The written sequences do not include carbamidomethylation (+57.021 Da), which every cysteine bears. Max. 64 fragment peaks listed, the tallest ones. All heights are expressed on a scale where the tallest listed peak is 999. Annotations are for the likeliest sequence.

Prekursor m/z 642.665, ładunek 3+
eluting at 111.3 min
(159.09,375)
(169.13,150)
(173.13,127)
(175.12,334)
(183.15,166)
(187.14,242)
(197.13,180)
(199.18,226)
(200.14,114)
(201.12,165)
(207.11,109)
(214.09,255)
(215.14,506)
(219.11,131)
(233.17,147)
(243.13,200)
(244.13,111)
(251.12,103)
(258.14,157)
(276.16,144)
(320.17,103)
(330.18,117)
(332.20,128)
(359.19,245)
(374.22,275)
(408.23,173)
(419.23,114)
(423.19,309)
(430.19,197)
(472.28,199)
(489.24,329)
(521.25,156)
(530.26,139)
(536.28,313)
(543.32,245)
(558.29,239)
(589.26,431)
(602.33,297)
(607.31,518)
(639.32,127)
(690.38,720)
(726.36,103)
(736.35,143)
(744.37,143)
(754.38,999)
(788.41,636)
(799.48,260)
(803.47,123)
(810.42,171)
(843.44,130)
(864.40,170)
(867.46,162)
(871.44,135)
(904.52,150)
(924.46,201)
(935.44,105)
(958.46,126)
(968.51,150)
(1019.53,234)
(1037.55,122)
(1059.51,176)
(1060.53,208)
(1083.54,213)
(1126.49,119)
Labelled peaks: -
Proposed sequence: not identified
Measured neutral mass: 1924.973 Da

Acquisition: Protease for the digest: trypsin. The experiment used Q Exactive as its mass spectrometer.